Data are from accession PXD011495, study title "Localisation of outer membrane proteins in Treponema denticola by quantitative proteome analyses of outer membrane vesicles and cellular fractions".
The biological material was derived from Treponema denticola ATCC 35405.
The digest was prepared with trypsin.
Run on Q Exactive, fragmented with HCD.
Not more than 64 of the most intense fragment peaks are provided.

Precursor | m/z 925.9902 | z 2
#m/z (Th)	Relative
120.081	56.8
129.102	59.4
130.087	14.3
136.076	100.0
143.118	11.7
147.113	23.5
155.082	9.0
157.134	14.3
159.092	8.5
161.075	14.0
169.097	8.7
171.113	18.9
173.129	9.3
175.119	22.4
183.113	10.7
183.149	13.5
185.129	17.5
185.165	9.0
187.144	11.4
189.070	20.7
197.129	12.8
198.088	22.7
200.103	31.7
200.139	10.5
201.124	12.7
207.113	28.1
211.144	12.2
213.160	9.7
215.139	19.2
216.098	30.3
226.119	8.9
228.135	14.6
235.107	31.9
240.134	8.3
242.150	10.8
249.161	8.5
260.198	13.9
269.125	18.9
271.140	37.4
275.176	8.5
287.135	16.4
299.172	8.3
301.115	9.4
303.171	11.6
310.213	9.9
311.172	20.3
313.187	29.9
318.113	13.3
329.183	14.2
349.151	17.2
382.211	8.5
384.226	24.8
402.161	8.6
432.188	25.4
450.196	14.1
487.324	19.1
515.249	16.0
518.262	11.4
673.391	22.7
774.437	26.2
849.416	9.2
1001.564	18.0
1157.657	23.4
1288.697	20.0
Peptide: YANTLMGVNITGENLLK 99%
Chemical formula: C81H135N21O26S
Monoisotopic mass: 1849.9608 Da
Error: +2.7 ppm
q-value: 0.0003
Taxon: Treponema denticola
Observed mass: 1849.966 Da
Annotated peaks:
y1-H2O 129.102
y1-NH3 130.087
Imm-Y 136.076
y1 147.113
a2 207.113
b2 235.107
y2 260.198
int(ANT-H2O) 269.125
int(GVN) 271.140
int(ANT) 287.135
int(GEN) 301.115
int(NTL-H2O) 311.172
int(NTL) 329.183
b3 349.151
int(GVNI) 384.226
int(TGEN) 402.161
b4-H2O 432.188
b4 450.196
y4 487.324
y6 673.391
y7 774.437
y9 1001.564
y11 1157.657
y12 1288.697